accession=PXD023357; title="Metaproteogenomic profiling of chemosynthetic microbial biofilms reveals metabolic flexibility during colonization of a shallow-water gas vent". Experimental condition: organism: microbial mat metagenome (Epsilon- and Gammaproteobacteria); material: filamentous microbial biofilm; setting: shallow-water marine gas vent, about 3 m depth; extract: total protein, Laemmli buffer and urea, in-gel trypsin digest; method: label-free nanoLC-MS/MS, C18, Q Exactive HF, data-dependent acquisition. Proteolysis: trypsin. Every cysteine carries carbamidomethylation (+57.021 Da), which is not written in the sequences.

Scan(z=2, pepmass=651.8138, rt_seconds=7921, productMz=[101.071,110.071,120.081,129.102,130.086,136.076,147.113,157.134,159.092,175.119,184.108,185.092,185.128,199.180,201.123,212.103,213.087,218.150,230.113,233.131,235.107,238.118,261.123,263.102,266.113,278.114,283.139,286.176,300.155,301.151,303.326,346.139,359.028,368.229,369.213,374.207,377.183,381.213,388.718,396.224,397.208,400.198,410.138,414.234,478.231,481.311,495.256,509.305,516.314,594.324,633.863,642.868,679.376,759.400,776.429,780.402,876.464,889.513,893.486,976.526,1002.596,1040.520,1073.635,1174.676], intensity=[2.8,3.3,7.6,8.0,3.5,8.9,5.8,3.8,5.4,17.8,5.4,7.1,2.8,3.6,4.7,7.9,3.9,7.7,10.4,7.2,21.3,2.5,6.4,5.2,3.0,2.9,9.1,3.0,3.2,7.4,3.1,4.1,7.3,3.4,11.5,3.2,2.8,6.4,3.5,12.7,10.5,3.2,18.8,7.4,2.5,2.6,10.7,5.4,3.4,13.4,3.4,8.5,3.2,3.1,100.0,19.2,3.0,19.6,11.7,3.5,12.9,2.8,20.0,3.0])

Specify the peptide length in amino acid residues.
Peptide length = 10 residues.

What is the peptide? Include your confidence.
DFM(+15.99)LWVNYAK
Match probability: 99%

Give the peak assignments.
235.11: a2
780.40: y6
410.14: b3
594.32: y5
893.49: y7
495.26: y4
136.08: Imm-Y
129.10: y1-H2O
218.15: y2
120.08: Imm-F
381.21: y3
147.11: y1
159.09: Imm-W
263.10: b2
201.12: y2-NH3
346.14: b3-CH4SO
130.09: y1-NH3
976.53: y8-CH4SO
400.20: WVN internal
876.46: y7-NH3
1040.52: y8
377.18: VNY internal
478.23: y4-NH3

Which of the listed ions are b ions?
b2 and b3.

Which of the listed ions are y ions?
y1, y2, y3, y4, y5, y6, y7 and y8.

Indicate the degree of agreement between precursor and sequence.
Compared with the calculated m/z (651.8130), the error amounts to +1.2 ppm.